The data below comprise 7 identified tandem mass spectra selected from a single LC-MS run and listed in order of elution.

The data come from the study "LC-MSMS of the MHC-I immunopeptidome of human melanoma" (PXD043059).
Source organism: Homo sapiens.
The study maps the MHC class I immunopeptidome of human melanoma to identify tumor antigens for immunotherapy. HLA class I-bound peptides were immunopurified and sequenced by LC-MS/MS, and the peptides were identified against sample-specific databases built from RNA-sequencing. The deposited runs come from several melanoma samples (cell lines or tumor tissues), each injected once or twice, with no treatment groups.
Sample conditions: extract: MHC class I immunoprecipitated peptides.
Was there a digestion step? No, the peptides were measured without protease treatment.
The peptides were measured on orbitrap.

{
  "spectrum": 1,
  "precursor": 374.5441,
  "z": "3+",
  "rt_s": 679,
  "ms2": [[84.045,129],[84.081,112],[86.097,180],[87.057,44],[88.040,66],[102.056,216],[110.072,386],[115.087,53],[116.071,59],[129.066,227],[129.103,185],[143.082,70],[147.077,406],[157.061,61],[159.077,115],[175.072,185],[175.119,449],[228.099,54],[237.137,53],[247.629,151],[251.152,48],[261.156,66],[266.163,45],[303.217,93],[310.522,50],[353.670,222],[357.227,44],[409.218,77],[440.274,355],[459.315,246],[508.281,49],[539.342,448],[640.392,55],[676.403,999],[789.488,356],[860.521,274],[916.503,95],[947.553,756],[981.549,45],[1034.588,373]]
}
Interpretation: SSSALHVHKR - 99%
Assigned peaks: imm. K-NH3 at 84.081, imm. L/I at 86.097, imm. H at 110.072, a2+ at 147.077, b2-H2O+ at 157.061, SA internal at 159.077, b2+ at 175.072, y1+ at 175.119, HV internal at 237.137, LH internal at 251.152, HK internal at 266.163, y2+ at 303.217, SALH internal at 409.218, y3+ at 440.274, y4+ at 539.342, y5+ at 676.403, y6+ at 789.488, y7+ at 860.521, y8+ at 947.553, y9+ at 1034.588

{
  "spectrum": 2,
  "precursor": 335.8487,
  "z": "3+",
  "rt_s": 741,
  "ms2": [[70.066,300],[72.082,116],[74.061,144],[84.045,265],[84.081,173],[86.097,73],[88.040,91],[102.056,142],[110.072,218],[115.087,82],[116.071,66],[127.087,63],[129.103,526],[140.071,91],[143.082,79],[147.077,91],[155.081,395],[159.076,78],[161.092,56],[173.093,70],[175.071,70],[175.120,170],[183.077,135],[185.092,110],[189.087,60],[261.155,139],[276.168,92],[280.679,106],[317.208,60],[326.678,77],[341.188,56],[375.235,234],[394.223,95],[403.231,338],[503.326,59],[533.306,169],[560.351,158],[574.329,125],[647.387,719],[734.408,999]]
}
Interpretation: EAASSGKVTR - 99%
Assigned peaks: imm. V at 72.082, imm. T at 74.061, imm. E-H2O at 84.045, imm. K-NH3 at 84.081, a1+ at 102.056, AA-CO internal at 115.087, AA internal at 143.082, SS-CO internal at 147.077, AS internal at 159.076, a2+ at 173.093, SS internal at 175.071, y1+ at 175.120, b2-H2O+ at 183.077, y2+ at 276.168, y5++ at 280.679, y3+ at 375.235, y8-H2O++ at 394.223, y8++ at 403.231, y4+ at 503.326, y5+ at 560.351, y6+ at 647.387, y7+ at 734.408

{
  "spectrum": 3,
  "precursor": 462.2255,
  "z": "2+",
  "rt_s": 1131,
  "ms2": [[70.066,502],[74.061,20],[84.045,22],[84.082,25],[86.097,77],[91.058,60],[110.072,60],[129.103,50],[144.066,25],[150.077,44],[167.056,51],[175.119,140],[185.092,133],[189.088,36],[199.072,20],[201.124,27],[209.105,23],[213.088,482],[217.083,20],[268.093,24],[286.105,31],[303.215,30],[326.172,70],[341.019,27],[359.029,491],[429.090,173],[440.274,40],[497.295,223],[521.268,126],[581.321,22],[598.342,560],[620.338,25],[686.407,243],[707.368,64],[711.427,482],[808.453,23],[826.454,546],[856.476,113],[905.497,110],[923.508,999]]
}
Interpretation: DTSVSATSR - 90%
Assigned peaks: imm. T at 74.061, y1+ at 175.119, a2+ at 189.088, b2-H2O+ at 199.072, y4-NH3++ at 209.105, b2+ at 217.083, b3-H2O+ at 286.105, y5+ at 521.268, y6+ at 620.338, y7+ at 707.368

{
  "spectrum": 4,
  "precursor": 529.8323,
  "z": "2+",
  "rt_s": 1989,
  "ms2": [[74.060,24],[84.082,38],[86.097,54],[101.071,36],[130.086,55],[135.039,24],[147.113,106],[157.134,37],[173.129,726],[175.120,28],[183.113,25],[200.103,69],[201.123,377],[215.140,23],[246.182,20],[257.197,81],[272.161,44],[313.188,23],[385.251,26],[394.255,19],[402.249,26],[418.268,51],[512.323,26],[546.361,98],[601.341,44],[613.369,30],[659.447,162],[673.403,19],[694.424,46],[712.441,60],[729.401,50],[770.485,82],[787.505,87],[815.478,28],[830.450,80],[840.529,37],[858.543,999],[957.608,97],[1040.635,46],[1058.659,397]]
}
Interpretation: TVAQIKATVK - 99%
Assigned peaks: a1+ at 74.060, imm. K-NH3 at 84.082, imm. L/I at 86.097, imm. Q at 101.071, y1-NH3+ at 130.086, y1+ at 147.113, a2+ at 173.129, b2-H2O+ at 183.113, AQ internal at 200.103, b2+ at 201.123, y2+ at 246.182, b3+ at 272.161, AQI internal at 313.188, y7-H2O++ at 385.251, y7++ at 394.255, y4+ at 418.268, y5+ at 546.361, y6+ at 659.447, b7-H2O+ at 694.424, b7+ at 712.441, y7-NH3+ at 770.485, y7+ at 787.505, y8-H2O+ at 840.529, y8+ at 858.543, y9+ at 957.608, p+ at 1058.659

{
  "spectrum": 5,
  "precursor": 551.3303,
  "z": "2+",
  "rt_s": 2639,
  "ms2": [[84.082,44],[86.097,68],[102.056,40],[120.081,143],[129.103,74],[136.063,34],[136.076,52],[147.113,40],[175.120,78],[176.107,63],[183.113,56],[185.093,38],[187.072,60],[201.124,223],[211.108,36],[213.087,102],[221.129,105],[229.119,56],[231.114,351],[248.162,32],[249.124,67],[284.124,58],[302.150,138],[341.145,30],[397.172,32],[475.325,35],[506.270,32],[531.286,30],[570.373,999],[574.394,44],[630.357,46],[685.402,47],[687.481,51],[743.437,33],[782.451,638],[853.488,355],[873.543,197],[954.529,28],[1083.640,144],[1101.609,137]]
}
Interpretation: EVGELVKVTK - 99%
Assigned peaks: imm. K-NH3 at 84.082, imm. L/I at 86.097, a1+ at 102.056, y1-H2O+ at 129.103, y1+ at 147.113, a2+ at 201.124, b2-H2O+ at 211.108, b2+ at 229.119, y2+ at 248.162, b4-H2O+ at 397.172, y4+ at 475.325, y5+ at 574.394, y6+ at 687.481, y8+ at 873.543
Likely also present: FTAPDPGLKR [z=2] - y1+ at 175.120, b2+ at 249.124, y5+ at 570.373, y6+ at 685.402, y7+ at 782.451, y8+ at 853.488

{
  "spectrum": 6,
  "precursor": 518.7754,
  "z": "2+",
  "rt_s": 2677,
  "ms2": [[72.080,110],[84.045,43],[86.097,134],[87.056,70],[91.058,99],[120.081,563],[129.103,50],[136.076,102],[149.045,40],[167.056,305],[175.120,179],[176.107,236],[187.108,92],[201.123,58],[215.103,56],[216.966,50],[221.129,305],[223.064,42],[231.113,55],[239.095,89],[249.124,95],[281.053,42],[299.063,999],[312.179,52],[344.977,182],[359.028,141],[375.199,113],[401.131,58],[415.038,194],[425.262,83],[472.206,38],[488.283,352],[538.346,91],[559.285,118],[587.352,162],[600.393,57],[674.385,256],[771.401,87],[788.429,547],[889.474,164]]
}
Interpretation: FTNSVIAER - 99%
Assigned peaks: imm. V at 72.080, imm. E-H2O at 84.045, imm. L/I at 86.097, imm. N at 87.056, imm. F at 120.081, y1+ at 175.120, SV internal at 187.108, a2+ at 221.129, b2-H2O+ at 231.113, b2+ at 249.124, y3+ at 375.199, y4+ at 488.283, y5+ at 587.352, y6+ at 674.385, y7-NH3+ at 771.401, y7+ at 788.429, y8+ at 889.474

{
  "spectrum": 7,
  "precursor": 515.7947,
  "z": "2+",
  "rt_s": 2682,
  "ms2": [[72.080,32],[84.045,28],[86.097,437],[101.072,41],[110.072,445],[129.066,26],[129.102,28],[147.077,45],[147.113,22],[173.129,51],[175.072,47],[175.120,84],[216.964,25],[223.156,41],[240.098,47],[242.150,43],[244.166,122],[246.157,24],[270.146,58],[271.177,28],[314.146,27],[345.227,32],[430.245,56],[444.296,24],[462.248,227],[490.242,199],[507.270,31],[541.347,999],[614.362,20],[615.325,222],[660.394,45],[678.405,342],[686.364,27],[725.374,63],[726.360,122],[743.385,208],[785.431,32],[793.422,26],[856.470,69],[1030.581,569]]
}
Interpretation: (-17.03)-QQIHPVVAR - 99%
Assigned peaks: imm. V at 72.080, a1+ at 84.045, imm. L/I at 86.097, imm. Q at 101.072, imm. H at 110.072, y1+ at 175.120, b2+ at 240.098, QI internal at 242.150, y2+ at 246.157, y5++ at 271.177, y3+ at 345.227, y4+ at 444.296, a4+ at 462.248, b4+ at 490.242, y5+ at 541.347, y6+ at 678.405, b6+ at 686.364, b7+ at 785.431, b8+ at 856.470, p+ at 1030.581